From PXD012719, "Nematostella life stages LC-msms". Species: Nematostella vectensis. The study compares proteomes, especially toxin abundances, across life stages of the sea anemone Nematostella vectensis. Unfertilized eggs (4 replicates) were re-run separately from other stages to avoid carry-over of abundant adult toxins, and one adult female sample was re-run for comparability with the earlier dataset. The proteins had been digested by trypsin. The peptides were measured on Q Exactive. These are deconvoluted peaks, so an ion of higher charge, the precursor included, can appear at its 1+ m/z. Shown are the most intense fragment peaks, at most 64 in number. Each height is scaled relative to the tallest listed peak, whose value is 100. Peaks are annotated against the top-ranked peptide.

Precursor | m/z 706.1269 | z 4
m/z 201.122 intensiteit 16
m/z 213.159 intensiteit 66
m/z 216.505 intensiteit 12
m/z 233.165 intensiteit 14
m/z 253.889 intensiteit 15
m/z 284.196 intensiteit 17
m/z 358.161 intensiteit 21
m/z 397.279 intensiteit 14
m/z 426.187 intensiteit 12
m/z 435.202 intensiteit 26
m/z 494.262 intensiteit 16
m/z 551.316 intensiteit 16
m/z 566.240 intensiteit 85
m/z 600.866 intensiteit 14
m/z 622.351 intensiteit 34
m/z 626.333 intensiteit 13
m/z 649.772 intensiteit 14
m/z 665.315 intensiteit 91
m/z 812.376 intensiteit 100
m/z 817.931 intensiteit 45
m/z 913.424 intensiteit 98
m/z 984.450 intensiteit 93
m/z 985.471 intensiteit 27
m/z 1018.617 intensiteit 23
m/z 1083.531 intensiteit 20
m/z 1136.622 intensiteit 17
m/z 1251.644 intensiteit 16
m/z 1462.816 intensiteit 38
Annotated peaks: 201.122 (SL internal), 213.159 (b2+), 284.196 (b3+), 358.161 (LED internal), 397.279 (b4+), 435.202 (y3+), 494.262 (PDPLA internal), 566.240 (y4+), 600.866 (b12-H2O++), 665.315 (y5+), 812.376 (y6+), 913.424 (y7+), 1018.617 (b10+), 1083.531 (y9+), 1462.816 (b14+)
Sequence: VLALKPDPLASLEDIYVATFVMC[+57.0215]QK
Estimated confidence: 99%
Modifications: carbamidomethylation on C23
Precursor error: -0.7 ppm
Share of listed intensity explained: 66%
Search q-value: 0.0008
Source protein: Gasdermin pore forming domain-containing protein (NEMVEDRAFT_v1g248453, A7T146)
Species: Nematostella vectensis
Precursor neutral mass: 2820.478 Da